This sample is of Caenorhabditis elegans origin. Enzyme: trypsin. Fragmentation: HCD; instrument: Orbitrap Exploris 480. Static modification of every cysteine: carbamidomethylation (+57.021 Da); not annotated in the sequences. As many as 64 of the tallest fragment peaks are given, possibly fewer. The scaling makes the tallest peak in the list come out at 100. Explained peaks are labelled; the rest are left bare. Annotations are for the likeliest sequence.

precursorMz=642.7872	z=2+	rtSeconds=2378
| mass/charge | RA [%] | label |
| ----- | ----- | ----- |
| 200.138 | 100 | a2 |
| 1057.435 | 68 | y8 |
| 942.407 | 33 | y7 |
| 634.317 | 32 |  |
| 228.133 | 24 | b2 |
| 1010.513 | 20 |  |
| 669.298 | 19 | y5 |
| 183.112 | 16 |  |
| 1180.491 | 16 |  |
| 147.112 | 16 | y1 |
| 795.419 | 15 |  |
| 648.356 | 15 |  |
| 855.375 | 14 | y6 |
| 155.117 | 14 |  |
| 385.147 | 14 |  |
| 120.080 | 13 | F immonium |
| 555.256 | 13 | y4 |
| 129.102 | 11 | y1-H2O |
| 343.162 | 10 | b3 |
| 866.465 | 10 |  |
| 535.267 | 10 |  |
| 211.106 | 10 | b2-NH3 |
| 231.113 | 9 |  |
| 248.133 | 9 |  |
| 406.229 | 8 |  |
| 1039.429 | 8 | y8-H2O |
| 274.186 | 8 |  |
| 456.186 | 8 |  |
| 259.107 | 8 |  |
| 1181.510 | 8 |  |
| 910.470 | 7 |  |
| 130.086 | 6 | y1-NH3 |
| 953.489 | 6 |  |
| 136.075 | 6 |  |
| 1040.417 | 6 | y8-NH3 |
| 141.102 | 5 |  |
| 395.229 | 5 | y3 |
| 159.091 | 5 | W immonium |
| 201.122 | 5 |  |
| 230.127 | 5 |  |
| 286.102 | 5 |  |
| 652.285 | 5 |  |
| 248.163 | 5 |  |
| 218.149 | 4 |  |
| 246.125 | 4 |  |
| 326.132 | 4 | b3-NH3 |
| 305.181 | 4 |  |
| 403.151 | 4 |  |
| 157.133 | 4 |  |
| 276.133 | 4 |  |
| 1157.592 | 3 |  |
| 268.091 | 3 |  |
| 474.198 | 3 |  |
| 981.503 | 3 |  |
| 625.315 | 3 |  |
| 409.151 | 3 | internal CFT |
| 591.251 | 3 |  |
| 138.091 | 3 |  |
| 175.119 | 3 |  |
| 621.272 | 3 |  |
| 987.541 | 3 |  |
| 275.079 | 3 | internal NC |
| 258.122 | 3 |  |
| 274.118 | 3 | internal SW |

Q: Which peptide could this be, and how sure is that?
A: {"NLDSWNCFTK": "very strong, 99%"}